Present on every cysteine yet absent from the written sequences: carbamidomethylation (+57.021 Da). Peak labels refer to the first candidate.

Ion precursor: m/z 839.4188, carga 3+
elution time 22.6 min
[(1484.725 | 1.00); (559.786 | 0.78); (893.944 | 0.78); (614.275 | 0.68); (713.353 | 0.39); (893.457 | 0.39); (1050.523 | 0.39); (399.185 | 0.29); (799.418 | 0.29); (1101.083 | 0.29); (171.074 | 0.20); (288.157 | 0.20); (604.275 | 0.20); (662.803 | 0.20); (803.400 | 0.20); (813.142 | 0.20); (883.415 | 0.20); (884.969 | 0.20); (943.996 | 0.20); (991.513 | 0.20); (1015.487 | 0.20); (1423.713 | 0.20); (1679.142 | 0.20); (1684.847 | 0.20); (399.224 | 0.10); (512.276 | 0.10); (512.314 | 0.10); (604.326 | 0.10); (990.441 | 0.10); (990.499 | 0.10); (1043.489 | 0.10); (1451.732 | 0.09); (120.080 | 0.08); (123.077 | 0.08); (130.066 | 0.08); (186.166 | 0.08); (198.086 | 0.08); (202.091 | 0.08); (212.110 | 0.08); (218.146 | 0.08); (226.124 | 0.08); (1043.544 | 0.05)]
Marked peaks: y7 893.457; y9++ 559.786; y13 1484.725; y14++ 799.418; y15 1684.847; y19++ 1050.523; b4-H2O 399.185; b6-H2O 614.275; b7-H2O 713.353; b10-NH3 1015.487; a3 288.157; internal-TSLP 399.224; F immonium 120.080
Best candidate: (ac)-SVSTNTVTSLPGPDPQASFRQER, 90%
Matched intensity: 52%
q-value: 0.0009

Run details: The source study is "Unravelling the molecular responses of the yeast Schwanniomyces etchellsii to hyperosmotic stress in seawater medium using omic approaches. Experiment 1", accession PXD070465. The sample: organism: Schwanniomyces etchellsii; strain: CECT 11406; material: yeast cells. Protease for the digest: trypsin. Source instrument: TripleTOF 6600+.